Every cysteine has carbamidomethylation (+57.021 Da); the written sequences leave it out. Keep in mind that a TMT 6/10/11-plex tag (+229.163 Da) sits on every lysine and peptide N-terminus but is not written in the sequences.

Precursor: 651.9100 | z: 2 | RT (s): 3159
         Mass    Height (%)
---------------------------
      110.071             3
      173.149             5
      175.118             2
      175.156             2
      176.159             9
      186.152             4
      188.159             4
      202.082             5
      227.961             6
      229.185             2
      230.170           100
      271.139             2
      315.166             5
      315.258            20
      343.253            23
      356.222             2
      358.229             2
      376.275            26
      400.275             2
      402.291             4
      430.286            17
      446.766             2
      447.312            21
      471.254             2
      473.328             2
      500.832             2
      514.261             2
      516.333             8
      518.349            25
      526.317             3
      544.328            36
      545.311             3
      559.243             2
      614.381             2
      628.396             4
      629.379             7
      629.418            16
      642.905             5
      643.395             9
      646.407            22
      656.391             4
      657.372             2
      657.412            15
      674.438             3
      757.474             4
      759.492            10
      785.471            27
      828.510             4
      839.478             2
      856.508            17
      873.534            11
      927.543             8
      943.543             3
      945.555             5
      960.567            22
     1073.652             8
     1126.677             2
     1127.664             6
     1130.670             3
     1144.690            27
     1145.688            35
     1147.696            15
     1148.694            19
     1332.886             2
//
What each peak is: 202.082 [int. SN]; 230.170 [cleaved tag]; 271.139 [int. QAA]; 315.166 [int. SNI]; 315.258 [a1]; 343.253 [b1]; 376.275 [y1]; 402.291 [a2]; 430.286 [b2]; 447.312 [y2]; 516.333 [a3]; 518.349 [y3]; 526.317 [b3-H2O]; 544.328 [b3]; 628.396 [y4-H2O]; 629.379 [y4-NH3]; 629.418 [a4]; 642.905 [precursor-H2O++]; 643.395 [precursor-NH3++]; 646.407 [y4]; 657.412 [b4]; 757.474 [a5]; 759.492 [y5]; 785.471 [b5]; 828.510 [a6]; 839.478 [b6-NH3]; 856.508 [b6]; 873.534 [y6]; 927.543 [b7]; 943.543 [y7-NH3]; 960.567 [y7]
Putative peptide: LSNIQAAK, 0.99
Modified residues: only the fixed ones
Elemental formula: C52[13C]8H105N13[15N]2O16
Mass error: -1.4 ppm
Explained intensity: 72%
Backbone bonds with an ion: 7 of 7
From protein: T-complex protein 1 subunit delta (CCT4, Q9VK69)
Position in protein: 28-35
Order taken from the database: none

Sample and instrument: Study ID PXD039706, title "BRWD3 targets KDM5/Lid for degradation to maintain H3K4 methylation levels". This sample is of Drosophila melanogaster origin. Experimental condition: material: embryos; time: 18-24 h after egg laying; extract: anti-HA immunoprecipitation; mixed conditions: BRWD3-HA IP and Oregon-R control IP, 3 replicates each. Proteins were digested with trypsin. Instrument: Orbitrap Fusion, HCD.